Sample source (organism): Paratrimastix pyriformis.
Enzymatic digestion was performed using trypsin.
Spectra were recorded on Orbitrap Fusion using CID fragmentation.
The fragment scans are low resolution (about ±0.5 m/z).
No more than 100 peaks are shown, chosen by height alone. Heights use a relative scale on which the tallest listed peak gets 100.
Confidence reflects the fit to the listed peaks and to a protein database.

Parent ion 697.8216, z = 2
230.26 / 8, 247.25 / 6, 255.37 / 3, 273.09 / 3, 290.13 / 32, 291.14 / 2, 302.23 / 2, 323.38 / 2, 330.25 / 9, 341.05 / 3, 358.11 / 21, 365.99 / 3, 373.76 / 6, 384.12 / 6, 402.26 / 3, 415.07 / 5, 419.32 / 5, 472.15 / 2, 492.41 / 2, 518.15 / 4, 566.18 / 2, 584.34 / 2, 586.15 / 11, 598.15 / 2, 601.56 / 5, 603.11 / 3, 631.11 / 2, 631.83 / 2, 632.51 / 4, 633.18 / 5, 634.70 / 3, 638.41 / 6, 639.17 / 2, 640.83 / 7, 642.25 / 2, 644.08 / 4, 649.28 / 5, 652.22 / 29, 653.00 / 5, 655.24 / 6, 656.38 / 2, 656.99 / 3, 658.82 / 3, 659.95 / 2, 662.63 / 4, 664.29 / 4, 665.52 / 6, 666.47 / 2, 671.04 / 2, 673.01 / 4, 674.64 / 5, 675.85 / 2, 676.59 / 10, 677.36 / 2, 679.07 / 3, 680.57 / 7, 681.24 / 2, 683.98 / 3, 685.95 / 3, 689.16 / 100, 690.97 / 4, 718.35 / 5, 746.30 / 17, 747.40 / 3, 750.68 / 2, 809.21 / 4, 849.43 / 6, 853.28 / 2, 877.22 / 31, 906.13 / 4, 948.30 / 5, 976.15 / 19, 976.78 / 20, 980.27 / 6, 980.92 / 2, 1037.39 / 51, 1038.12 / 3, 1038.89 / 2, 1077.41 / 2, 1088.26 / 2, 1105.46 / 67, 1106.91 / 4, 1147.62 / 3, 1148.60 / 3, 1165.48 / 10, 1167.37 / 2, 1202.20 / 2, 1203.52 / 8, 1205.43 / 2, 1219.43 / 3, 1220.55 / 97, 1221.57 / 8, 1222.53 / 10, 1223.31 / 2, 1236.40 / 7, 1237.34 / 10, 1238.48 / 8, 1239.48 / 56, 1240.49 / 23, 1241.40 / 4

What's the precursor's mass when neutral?
The m/z less the proton mass (1.00728), all multiplied by 2, is 1393.629 Da.

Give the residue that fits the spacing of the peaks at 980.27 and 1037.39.
The gap amounts to 57.12; the matching residue is glycine (G) at residue mass 57.02.

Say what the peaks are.
290.13 y2
419.32 y3
518.15 y4
649.28 y5
809.21 y6
980.27 y8
1037.39 y9
358.11 b1
415.07 b2
472.15 b3
586.15 b4
746.30 b5
877.22 b6
976.15 b7
1105.46 b8
1220.55 b9
273.09 y2-NH3
1203.52 b9-NH3
330.25 a1
689.16 precursor-H2O++
747.40 b5 13C
1221.57 b9 13C

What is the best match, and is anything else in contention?
[TMT6plex]-QGGNC[Carbamidomethyl]MVEDR (prob. 99%)

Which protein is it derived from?
VID27 cytoplasmic protein (PAPYR_9434, A0ABQ8UDZ0), residues 792 to 801.

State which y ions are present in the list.
y2, y3, y4, y5, y6, y8 and y9.

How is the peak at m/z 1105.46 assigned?
Assignment for m/z 1105.46: b8, i.e. the first 8 residues (QGGNCMVE), charge 1+.